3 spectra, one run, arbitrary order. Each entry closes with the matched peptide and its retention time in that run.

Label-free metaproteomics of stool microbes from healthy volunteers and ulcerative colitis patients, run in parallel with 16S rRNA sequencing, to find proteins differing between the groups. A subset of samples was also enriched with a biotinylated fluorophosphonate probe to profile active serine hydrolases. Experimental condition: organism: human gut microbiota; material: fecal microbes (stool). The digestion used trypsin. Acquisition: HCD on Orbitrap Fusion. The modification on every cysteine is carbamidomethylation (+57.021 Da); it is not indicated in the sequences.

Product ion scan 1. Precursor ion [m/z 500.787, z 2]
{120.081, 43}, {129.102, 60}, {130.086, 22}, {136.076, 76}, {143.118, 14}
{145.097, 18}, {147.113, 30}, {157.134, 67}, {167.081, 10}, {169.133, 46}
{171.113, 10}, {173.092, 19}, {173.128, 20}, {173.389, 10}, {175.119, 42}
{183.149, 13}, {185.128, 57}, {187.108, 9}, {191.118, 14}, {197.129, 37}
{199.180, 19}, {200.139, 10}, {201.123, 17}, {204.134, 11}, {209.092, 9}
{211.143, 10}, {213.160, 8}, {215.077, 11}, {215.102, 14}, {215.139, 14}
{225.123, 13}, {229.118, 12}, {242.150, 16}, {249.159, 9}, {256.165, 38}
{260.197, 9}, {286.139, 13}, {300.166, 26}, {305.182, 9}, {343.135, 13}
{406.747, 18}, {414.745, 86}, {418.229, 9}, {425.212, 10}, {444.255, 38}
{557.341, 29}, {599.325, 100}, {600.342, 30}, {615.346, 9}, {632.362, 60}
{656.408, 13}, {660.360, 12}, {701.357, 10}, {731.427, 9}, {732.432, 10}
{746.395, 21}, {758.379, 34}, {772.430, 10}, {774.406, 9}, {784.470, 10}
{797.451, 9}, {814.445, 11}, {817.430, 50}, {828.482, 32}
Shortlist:
- ATPVLDVTGK, probability 0.99
Annotation:
ion	m/z
y1-H2O	129.102
y1-NH3	130.086
a2	145.097
y1	147.113
b2	173.092
y2-NH3	187.108
y2	204.134
a3	242.150
y3	305.182
y8(2+)	414.745
y6	632.362
y7	731.427
y8	828.482
tR = 52.6 min

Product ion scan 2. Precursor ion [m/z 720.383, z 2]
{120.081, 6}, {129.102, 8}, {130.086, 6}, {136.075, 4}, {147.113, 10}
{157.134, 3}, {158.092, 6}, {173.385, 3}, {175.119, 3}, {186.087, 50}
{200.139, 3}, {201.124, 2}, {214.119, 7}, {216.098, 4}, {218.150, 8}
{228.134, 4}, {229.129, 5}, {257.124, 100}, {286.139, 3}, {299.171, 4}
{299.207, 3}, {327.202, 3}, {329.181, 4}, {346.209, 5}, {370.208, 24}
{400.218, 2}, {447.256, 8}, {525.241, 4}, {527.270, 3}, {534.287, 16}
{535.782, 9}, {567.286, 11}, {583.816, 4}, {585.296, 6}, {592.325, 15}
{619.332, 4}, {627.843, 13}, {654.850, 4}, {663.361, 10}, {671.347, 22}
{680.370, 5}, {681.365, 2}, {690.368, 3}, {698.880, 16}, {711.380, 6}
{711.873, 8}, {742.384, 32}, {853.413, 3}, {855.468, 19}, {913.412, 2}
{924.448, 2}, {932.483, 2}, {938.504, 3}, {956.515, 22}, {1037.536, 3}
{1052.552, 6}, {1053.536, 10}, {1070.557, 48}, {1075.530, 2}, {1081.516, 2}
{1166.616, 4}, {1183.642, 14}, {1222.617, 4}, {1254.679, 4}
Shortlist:
- [+43.0058]-AAAINTIAHSTGAAK, probability 0.90
Annotation:
ion	m/z
y1-H2O	129.102
y1-NH3	130.086
y1	147.113
a2	158.092
b2	186.087
y2-H2O	200.139
y2-NH3	201.124
internal NT	216.098
y2	218.150
internal IN	228.134
a3	229.129
b3	257.124
internal AIN	299.171
y4-NH3	329.181
y4	346.209
b4	370.208
internal AINT	400.218
y5	447.256
y11-NH3(2+)	527.270
y6	534.287
y11(2+)	535.782
b6-H2O	567.286
y12-NH3(2+)	583.816
b6	585.296
y12(2+)	592.325
y13-NH3(2+)	619.332
y13(2+)	627.843
y14-NH3(2+)	654.850
y14(2+)	663.361
y7	671.347
b7-H2O	680.370
parent-H2O(2+)	711.380
parent-NH3(2+)	711.873
y8	742.384
y9	855.468
y10-H2O	938.504
y10	956.515
y11-H2O	1052.552
y11-NH3	1053.536
y11	1070.557
y12-NH3	1166.616
y12	1183.642
b13	1222.617
y13	1254.679
tR = 89.8 min

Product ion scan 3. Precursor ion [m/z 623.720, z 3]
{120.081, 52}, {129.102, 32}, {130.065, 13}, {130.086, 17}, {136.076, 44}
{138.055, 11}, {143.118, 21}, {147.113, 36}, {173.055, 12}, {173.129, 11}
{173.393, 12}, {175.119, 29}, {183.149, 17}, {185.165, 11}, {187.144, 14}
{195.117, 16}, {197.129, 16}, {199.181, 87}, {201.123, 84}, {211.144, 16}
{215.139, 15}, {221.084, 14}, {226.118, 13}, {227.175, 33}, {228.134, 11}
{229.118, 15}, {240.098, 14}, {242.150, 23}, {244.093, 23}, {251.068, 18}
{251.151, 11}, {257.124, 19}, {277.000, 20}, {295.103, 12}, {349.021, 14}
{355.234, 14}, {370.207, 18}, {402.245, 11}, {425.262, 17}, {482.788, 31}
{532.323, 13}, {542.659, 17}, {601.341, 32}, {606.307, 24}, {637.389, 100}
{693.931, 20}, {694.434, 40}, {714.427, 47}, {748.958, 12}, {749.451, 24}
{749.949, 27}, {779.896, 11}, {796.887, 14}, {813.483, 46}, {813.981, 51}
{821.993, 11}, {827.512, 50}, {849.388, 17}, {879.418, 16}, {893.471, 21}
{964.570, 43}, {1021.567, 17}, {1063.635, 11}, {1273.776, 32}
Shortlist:
- LLQQLPLVHLLAQNIR, probability 0.99
Annotation:
ion	m/z
y1	175.119
a2	199.181
b2	227.175
b3	355.234
internal LQQ	370.207
y3	402.245
y8(2+)	482.788
y9(2+)	532.323
y5	601.341
y11(2+)	637.389
y12(2+)	693.931
y6	714.427
y13-NH3(2+)	749.451
y13-NH3(2+) M+1	749.949
y14-NH3(2+)	813.483
y14-NH3(2+) M+1	813.981
y14(2+)	821.993
y7	827.512
y8	964.570
y9	1063.635
y11	1273.776
tR = 188.5 min